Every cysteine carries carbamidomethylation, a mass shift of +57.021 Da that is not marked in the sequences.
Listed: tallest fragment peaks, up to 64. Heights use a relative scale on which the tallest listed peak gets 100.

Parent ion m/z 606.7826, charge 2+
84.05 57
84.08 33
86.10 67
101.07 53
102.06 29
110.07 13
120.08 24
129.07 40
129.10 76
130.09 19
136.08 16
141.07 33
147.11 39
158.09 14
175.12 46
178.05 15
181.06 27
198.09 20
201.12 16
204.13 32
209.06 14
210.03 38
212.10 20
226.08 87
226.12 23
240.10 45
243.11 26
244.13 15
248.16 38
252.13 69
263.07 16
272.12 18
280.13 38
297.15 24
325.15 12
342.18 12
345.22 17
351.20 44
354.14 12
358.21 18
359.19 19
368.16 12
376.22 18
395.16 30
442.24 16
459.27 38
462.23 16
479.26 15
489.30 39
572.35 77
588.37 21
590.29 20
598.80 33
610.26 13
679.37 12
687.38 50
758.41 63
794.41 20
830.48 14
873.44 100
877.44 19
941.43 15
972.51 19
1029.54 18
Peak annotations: y(1) +K = 147.11, y(2) +G = 204.13, y(3) +F = 351.20, y(4) +Q = 479.26, y(6) +TV = 679.37, y(7) +D = 794.41, y(8) +M(ox) = 941.43, b(3) +N(deam)GV = 272.12, y(1)-H2O = 129.10, y(1)-NH3 = 130.09, y(4)-NH3 = 462.23, y(8)-CH4SO = 877.44, a(3) = 244.13, imm(Q-NH3) = 84.05, imm(K-NH3) = 84.08, imm(Q) = 101.07, imm(F) = 120.08
Possible sequences: {"N(deam)GVM(ox)DTVQFGK": "good"}
Modifications: deamidation on N1 and oxidation on M4 | Elemental formula: C51H81N13O19S | Monoisotopic mass: 1211.5492 Da | Precursor mass error: +1.2 ppm | Share of listed intensity explained: 26% | Bond coverage: 7 of 10 | Organism: Mus musculus | Neutral mass: 1211.551 Da | Residues the ladder does not order: N1-V3, T6-V7

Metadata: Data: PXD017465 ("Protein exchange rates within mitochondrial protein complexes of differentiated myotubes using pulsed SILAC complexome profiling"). Material from Mus musculus was analysed. Sample conditions: strain: C2C12; material: differentiated myotubes, mitochondrial fraction; treatment: pulsed SILAC heavy arginine and lysine; time: 7 hours labelling. Digestion: trypsin. Measured on Q Exactive (HCD).